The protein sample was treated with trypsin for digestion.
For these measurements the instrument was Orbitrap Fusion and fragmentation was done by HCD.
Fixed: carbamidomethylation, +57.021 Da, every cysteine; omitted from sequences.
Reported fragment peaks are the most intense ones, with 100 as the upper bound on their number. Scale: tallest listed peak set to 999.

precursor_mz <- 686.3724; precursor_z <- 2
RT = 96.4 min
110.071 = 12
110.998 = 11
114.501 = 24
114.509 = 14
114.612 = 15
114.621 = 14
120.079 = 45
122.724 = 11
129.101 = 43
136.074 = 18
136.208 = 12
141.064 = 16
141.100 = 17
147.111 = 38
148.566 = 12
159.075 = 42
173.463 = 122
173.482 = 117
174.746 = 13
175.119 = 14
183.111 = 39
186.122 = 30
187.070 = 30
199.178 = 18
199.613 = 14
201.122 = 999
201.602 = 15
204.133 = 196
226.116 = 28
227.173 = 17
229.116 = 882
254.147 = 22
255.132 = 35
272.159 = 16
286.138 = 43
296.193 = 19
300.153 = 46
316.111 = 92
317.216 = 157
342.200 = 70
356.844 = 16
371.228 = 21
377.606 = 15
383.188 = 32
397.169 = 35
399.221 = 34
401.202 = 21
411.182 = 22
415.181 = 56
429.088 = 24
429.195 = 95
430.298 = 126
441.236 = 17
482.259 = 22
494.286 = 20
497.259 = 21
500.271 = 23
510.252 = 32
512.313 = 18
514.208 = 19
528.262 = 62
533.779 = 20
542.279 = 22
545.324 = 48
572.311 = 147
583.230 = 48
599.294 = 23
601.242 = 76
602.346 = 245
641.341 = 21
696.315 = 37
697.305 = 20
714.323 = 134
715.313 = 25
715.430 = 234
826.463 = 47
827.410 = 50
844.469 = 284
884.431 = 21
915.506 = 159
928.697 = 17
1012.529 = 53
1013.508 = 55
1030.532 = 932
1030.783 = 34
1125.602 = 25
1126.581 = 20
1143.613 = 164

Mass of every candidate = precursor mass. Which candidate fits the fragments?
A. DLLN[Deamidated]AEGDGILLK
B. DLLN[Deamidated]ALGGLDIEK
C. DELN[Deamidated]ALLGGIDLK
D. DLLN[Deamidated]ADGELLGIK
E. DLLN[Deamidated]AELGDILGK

Final answer: E, DLLN[Deamidated]AELGDILGK.

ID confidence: 99%
Labelled peaks:
147.111 y1
204.133 y2
317.216 y3
430.298 y4
545.324 y5
602.346 y6
715.430 y7
844.469 y8
915.506 y9
1030.532 y10
1143.613 y11
572.311 y11 2+
229.116 b2
342.200 b3
528.262 b5
827.410 b8
129.101 y1-H2O
186.122 y2-H2O
826.463 y8-H2O
1012.529 y10-H2O
1013.508 y10-NH3
1125.602 y11-H2O
1126.581 y11-NH3
510.252 b5-H2O
201.122 a2
500.271 a5
159.075 N[Deamidated]A-CO internal
187.070 N[Deamidated]A internal
199.178 LL-CO internal
227.173 LL internal
286.138 LGD internal
300.153 LN[Deamidated]A internal
316.111 N[Deamidated]AE internal
399.221 LGDI internal
415.181 ELGD internal
429.195 LN[Deamidated]AE internal